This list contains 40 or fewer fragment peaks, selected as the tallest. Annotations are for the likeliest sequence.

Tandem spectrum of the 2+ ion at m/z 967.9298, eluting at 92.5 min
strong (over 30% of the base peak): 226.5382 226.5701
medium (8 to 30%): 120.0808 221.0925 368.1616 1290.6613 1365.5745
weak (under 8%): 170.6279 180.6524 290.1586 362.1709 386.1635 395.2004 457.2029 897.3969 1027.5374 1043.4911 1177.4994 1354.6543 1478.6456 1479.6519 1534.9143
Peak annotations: {"395.2004": "y3 +YGR", "1177.4994": "y9", "1365.5745": "y11 +GM", "1478.6456": "y12 +I", "386.1635": "b4", "457.2029": "b5 +A", "368.1616": "b4-H2O", "120.0808": "F immonium", "1479.6519": "y12 M+1"}
Candidates:
#1 DAAQAIGMYNGFDWYGR (90%)
Mods: none; Molecular formula: C87H119N23O26S; Precursor mass error: +1.7 ppm; Source protein: RRM domain-containing protein (FOMPIDRAFT_91510, S8F9I7)

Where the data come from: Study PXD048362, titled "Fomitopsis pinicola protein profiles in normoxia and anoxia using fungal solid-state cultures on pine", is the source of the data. Sampled organism(s): Fomitopsis pinicola. Proteins were subjected to digestion with trypsin. Acquired on Orbitrap Exploris 480.